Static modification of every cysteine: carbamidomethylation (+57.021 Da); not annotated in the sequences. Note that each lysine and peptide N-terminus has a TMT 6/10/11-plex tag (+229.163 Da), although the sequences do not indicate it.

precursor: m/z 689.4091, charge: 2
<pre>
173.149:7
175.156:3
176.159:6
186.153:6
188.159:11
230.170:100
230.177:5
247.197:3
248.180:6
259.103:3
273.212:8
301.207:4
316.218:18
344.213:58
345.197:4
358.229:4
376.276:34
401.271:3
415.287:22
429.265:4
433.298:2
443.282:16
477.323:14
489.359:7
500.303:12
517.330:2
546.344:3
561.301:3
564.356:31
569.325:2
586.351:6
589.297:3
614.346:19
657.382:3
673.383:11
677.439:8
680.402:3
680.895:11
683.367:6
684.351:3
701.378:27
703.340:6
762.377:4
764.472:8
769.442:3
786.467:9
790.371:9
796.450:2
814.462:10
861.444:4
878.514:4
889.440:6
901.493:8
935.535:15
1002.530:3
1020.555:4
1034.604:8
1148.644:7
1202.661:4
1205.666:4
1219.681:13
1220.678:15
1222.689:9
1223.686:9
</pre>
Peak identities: 376.276 = y1 +K, 477.323 = y2 +T, 564.356 = y3 +S, 677.439 = y4 +I, 764.472 = y5 +S, 878.514 = y6 +N, 935.535 = y7 +G, 1034.604 = y8 +V, 344.213 = b1 +N, 443.282 = b2 +V, 500.303 = b3 +G, 614.346 = b4 +N, 701.378 = b5 +S, 814.462 = b6 +I, 901.493 = b7 +S, 546.344 = y3-H2O, 683.367 = b5-H2O, 684.351 = b5-NH3, 796.450 = b6-H2O, 316.218 = a1, 415.287 = a2, 586.351 = a4, 673.383 = a5, 786.467 = a6, 680.402 = prec-H2O(2+), 680.895 = prec-NH3(2+), 259.103 = internal GNS, 230.170 = whole tag
What it could be:
1. NVGNSISTK | 99%
Modifications: only the fixed ones; Elemental formula: C53[13C]8H106N14[15N]2O19; Error: +0.5 ppm; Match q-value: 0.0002; Protein: Protein 4.2 (Epb42, A6HPL9); Position in protein: 413-421; Protein's organism: Rattus norvegicus; Residues the ladder does not order: none
Likely also present: AGACNSVIK/2 at m/z 689.40, with 358.229 = b2, 429.265 = b3, 489.359 = y2, 589.297 = b4, 703.340 = b5, 790.371 = b6, 889.440 = b7, 1002.530 = b8

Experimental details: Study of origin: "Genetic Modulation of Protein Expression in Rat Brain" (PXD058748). Sample from Rattus norvegicus. Experimental condition: material: whole brain. The digesting enzyme was trypsin. Which instrument and fragmentation? Orbitrap Fusion and HCD.